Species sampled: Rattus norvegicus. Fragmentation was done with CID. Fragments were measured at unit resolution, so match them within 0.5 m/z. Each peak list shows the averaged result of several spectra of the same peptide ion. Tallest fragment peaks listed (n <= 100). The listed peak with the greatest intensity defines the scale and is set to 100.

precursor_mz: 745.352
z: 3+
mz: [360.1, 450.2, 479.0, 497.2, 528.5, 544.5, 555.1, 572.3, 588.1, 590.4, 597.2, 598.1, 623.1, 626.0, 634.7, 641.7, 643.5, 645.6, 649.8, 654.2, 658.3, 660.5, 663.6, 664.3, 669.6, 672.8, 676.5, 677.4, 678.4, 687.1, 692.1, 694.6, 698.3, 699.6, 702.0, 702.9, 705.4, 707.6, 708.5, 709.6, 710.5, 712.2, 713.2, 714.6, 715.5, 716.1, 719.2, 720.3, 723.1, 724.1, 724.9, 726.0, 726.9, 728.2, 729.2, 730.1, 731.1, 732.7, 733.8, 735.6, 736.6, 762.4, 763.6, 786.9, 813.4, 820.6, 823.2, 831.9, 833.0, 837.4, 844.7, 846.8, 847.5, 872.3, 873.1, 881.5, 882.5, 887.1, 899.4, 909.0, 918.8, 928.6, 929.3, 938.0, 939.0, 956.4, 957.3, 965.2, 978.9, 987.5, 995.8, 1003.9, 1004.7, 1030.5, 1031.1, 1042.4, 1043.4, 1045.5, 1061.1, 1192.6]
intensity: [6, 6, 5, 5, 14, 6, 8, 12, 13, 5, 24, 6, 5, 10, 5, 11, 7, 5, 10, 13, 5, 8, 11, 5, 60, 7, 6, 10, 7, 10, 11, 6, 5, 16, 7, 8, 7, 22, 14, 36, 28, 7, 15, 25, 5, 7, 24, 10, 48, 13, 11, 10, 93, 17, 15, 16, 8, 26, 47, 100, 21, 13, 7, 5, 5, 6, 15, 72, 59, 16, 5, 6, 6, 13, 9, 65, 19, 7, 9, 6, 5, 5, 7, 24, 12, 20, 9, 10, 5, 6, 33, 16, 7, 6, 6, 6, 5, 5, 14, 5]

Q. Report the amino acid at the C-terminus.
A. That is arginine (R).

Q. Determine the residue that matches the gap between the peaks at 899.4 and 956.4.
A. gap=57.0; residue=glycine (G); residue mass=57.0

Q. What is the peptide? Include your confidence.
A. LDMLVFAHDHVGHGQSEGER
Posterior probability: 0.99

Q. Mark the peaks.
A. {"b3+": 360.1, "y10++": 528.5, "b5+": 572.3, "b10++": 590.4, "y11++": 597.2, "y12++": 654.2, "y18+++": 669.6, "y6+": 705.4, "b6+": 719.2, "b6+ 13C": 720.3, "y13++": 723.1, "y7+": 762.4, "y7+ 13C": 763.6, "y15++": 831.9, "y16++": 881.5, "y8+": 899.4, "y9+": 956.4, "y9+ 13C": 957.3, "y18++": 1003.9, "b19++": 1030.5, "b9+": 1042.4, "y19++": 1061.1, "y11+": 1192.6}

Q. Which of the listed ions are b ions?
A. b3, b5, b6, b9, b10 and b19.

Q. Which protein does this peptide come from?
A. Monoglyceride lipase (Mgll, Q8R431), residues 68 to 87.

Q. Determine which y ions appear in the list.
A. y6, y7, y8, y9, y10, y11, y12, y13, y15, y16, y18 and y19.